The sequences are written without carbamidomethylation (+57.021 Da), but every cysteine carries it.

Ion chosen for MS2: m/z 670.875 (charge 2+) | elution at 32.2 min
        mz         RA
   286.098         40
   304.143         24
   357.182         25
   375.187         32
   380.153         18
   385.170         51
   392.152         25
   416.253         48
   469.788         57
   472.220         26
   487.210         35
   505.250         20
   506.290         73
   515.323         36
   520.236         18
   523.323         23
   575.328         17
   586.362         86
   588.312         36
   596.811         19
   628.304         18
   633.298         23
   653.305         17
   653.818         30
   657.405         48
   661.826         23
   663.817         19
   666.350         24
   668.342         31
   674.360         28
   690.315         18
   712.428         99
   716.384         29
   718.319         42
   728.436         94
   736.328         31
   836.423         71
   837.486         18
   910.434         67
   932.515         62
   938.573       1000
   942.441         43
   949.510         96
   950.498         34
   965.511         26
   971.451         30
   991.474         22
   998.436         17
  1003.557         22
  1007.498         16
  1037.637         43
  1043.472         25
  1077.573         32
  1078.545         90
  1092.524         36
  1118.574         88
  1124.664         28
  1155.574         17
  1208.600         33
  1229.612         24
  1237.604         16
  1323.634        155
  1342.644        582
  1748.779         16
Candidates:
1) SESVPLAAAVALGR, very strong, 99%
Mods: none
Formula: C58H101N17O19
Calculated monoisotopic mass: 1339.7460 Da
Matched intensity: 40%
Cleavages seen: 8 of 13
Protein match: TATA-binding protein interacting (TIP20) domain-containing protein (PDIGIT_LOCUS14355, A0A9W4UUV6)
Location: 977-990
Protein's organism: Periconia digitata
Measured neutral mass: 1339.735 Da
Explained peaks:
938.573	y10
728.436	y8
586.362	y6
469.788	y10 2+
385.170	b4-H2O
657.405	y7
416.253	y4
1037.637	y11
286.098	b3-H2O
515.323	y5
1124.664	y12
666.350	b7-H2O
523.323	internal PLAAAV

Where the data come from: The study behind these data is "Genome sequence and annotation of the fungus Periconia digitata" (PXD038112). Sample source (organism): Periconia digitata. Protease: trypsin. Acquisition was done on timsTOF Pro.